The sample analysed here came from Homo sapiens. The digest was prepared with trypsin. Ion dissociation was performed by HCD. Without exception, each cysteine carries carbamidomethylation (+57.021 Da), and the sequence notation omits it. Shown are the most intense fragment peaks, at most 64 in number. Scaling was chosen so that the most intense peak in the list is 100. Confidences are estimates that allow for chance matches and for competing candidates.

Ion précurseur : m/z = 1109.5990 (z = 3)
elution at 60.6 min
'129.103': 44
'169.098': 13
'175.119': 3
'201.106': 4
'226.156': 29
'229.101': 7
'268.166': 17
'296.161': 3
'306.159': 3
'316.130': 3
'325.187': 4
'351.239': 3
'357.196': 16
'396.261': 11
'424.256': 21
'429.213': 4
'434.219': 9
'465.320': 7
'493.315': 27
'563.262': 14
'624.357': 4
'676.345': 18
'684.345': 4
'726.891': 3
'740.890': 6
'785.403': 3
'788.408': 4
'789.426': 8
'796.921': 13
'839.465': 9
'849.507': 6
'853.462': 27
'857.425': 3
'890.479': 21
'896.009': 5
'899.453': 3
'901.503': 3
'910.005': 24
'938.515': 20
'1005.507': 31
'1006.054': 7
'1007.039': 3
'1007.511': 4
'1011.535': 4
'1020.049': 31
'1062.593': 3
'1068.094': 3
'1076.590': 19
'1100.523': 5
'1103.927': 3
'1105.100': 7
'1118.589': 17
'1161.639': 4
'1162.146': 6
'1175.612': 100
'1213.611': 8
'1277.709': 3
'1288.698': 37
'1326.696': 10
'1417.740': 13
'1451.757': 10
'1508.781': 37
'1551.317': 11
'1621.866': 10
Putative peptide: PKPAVPMKPMSINSNLLGYIGIDTIIEQMR
Certainty: 99%
Matched intensity: 80%; Cleavages seen: 19 of 29; Protein match: Neuronal-specific septin-3 (SEPTIN3, Q9UH03); Protein positions: 23-52; Organism: Homo sapiens; Neutral mass: 3325.775 Da; Order not shown by the fragments: P1-K2, P3-V5, P6-K8, P9-I12, N13-N15
Interpreted peaks:
'129.103': 44 "unassigned"
'169.098': 13 "PA internal"
'175.119': 3 "y1"
'201.106': 4 "PM-CO internal"
'226.156': 29 "b2"
'229.101': 7 "PM internal"
'268.166': 17 "PAV internal"
'296.161': 3 "unassigned"
'306.159': 3 "y2"
'316.130': 3 "unassigned"
'325.187': 4 "unassigned"
'351.239': 3 "unassigned"
'357.196': 16 "PMK internal"
'396.261': 11 "KPAV internal"
'424.256': 21 "unassigned"
'429.213': 4 "INSN internal"
'434.219': 9 "y3"
'465.320': 7 "a5"
'493.315': 27 "b5"
'563.262': 14 "y4"
'624.357': 4 "PAVPMK internal"
'676.345': 18 "y5"
'684.345': 4 "unassigned"
'726.891': 3 "unassigned"
'740.890': 6 "unassigned"
'785.403': 3 "unassigned"
'788.408': 4 "b15-NH3 2+"
'789.426': 8 "y6"
'796.921': 13 "b15 2+"
'839.465': 9 "unassigned"
'849.507': 6 "b8"
'853.462': 27 "b16 2+"
'857.425': 3 "unassigned"
'890.479': 21 "y7"
'896.009': 5 "unassigned"
'899.453': 3 "unassigned"
'901.503': 3 "unassigned"
'910.005': 24 "b17 2+"
'938.515': 20 "b18 2+"
'1005.507': 31 "y8"
'1006.054': 7 "unassigned"
'1007.039': 3 "unassigned"
'1007.511': 4 "unassigned"
'1011.535': 4 "b19-NH3 2+"
'1020.049': 31 "b19 2+"
'1062.593': 3 "unassigned"
'1068.094': 3 "unassigned"
'1076.590': 19 "b20 2+"
'1100.523': 5 "unassigned"
'1103.927': 3 "prec-NH3 3+"
'1105.100': 7 "b21 2+"
'1118.589': 17 "y9"
'1161.639': 4 "b22 2+"
'1162.146': 6 "b22 2+ M+1"
'1175.612': 100 "y10"
'1213.611': 8 "unassigned"
'1277.709': 3 "b12"
'1288.698': 37 "y11"
'1326.696': 10 "unassigned"
'1417.740': 13 "y25 2+"
'1451.757': 10 "y12"
'1508.781': 37 "y13"
'1551.317': 11 "y28 2+"
'1621.866': 10 "y14"